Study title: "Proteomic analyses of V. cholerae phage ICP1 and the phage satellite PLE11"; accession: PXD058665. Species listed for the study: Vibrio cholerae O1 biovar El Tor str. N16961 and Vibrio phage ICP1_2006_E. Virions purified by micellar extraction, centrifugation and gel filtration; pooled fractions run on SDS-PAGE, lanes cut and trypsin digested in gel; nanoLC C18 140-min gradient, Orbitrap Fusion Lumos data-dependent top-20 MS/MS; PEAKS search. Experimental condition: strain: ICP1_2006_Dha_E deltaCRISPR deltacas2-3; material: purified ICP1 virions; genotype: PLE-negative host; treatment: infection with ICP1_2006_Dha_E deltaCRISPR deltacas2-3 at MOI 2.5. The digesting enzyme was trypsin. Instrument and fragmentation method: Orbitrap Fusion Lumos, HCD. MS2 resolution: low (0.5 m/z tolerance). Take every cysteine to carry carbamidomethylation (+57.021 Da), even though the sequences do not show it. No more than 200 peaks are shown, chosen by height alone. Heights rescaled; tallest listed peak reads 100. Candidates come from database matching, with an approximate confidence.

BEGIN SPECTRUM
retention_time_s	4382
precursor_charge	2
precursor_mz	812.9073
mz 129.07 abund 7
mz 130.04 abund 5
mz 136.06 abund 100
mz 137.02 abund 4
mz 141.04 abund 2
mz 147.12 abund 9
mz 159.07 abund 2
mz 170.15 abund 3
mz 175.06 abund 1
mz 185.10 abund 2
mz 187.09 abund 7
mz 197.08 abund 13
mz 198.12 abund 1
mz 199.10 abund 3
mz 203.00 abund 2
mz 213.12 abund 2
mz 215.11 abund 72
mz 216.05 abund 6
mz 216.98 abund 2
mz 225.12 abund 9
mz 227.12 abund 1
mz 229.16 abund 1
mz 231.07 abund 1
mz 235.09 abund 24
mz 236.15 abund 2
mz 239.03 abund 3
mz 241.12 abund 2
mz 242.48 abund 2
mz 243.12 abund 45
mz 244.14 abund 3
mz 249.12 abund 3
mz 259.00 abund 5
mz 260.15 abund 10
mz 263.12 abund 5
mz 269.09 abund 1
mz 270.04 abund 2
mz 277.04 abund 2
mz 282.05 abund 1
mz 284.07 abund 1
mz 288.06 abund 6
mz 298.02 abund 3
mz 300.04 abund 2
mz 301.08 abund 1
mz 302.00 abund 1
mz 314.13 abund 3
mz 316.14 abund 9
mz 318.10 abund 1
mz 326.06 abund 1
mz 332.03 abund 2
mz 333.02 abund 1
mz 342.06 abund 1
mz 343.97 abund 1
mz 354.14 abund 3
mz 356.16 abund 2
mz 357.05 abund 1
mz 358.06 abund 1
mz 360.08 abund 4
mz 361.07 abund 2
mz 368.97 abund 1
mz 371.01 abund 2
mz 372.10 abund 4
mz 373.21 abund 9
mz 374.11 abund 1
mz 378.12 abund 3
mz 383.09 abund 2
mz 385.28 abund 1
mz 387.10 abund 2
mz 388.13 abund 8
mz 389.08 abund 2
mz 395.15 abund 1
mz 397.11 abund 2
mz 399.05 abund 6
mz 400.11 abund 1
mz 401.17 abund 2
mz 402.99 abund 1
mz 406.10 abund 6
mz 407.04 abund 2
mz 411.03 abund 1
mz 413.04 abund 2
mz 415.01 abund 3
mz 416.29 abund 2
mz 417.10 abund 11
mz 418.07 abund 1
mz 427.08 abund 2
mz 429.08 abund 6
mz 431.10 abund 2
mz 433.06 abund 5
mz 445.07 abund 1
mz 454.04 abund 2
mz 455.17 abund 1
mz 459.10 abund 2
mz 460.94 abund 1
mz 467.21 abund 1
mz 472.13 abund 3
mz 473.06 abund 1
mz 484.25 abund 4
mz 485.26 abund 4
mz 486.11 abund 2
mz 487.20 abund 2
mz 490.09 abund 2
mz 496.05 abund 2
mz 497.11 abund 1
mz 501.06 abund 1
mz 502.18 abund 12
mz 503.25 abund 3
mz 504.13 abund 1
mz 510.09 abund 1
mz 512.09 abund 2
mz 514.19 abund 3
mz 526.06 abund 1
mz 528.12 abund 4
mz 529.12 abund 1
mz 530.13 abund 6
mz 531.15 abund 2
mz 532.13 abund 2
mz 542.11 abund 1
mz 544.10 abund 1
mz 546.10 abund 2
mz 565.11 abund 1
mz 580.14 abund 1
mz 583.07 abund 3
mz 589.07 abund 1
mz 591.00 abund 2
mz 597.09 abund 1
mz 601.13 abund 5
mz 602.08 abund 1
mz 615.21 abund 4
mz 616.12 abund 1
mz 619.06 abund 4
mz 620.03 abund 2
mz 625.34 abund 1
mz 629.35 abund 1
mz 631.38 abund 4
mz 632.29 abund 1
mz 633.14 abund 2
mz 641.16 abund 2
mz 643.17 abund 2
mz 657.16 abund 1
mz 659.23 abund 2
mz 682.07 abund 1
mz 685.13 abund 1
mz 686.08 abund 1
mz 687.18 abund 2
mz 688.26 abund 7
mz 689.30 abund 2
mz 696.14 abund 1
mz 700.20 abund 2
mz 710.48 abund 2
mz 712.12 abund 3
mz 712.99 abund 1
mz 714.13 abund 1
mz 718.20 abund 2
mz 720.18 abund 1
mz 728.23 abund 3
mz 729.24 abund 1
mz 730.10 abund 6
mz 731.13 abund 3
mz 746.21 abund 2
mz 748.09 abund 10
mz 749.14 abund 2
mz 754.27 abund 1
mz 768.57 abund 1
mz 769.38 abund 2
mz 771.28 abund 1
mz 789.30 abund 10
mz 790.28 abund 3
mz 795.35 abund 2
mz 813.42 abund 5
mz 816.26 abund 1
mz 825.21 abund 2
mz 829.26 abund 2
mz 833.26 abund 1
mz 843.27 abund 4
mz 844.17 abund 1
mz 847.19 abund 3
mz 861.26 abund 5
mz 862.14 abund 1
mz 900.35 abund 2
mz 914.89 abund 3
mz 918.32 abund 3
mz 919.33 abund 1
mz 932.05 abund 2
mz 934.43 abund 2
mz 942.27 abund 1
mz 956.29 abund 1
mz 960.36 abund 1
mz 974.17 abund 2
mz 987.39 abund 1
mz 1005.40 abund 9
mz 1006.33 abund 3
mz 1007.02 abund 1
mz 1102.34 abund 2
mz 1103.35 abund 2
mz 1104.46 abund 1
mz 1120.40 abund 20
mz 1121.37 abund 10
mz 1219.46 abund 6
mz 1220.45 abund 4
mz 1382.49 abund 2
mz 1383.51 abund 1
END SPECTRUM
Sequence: ELYVDSETGEELIK
Reliability: 99%
Modified residues: none
Elemental formula: C71H113N15O28
Error: +7.4 ppm
Explained intensity: 50%
Bond coverage: 13 of 13
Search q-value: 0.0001
Protein: Uncharacterized protein ORF124 (ORF124, F1D1E7)
Position in protein: 142-155
Precursor neutral mass: 1623.800 Da
Order not fixed by the main ion series: none
Fragment annotation: 129.07 is y1-H2O, 136.06 is immonium Y, 147.12 is y1, 215.11 is a2, 225.12 is b2-H2O, 243.12 is b2, 260.15 is y2, 373.21 is y3, 374.11 is y3 iso1, 378.12 is a3, 388.13 is b3-H2O, 406.10 is b3, 407.04 is b3 iso1, 484.25 is y4-H2O, 502.18 is y4, 631.38 is y5, 632.29 is y5 iso1, 688.26 is y6, 748.09 is y13^2, 789.30 is y7, 790.28 is y7 iso1, 918.32 is y8, 1005.40 is y9, 1006.33 is y9 iso1, 1102.34 is y10-H2O, 1103.35 is y10-H2O iso1, 1120.40 is y10, 1121.37 is y10 iso1, 1219.46 is y11, 1220.45 is y11 iso1, 1382.49 is y12, 1383.51 is y12 iso1